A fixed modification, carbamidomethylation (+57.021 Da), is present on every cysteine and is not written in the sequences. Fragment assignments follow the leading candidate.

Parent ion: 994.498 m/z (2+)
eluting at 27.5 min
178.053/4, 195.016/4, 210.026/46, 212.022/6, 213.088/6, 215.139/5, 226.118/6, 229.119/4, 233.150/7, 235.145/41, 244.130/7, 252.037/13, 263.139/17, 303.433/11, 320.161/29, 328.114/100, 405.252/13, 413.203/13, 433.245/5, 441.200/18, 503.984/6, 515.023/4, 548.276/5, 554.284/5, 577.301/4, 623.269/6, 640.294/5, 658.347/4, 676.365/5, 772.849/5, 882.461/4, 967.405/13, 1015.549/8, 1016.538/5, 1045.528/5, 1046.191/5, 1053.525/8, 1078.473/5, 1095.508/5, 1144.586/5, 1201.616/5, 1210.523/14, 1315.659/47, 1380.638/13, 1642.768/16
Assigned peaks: 233.15 y2 +LT; 263.14 b2 +VY; 320.16 b3 +G; 433.25 b4 +I; 548.28 b5 +D; 676.37 b6 +K; 1015.55 b9 +PLE; 1144.59 b10 +E; 1201.62 b11 +G; 1315.66 b12 +N; 1642.77 b15 +PDD; 215.14 y2-H2O; 658.35 b6-H2O; 235.15 a2; 405.25 a4; 328.11 internal PDD; 441.20 internal PDDI; 554.28 internal PDDIL; 640.29 internal PLEEGN
Possible peptides:
1. VYGIDKPLEEGNPDDILT: very strong
Calculated mass: 1986.9786 Da
Share of listed intensity explained: 61%
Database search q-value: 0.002
Order not fixed by the main ion series: V1-Y2, P7-E9, P13-D15, L17-T18

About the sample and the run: The sample was digested using trypsin. Measured on Q Exactive HF (HCD).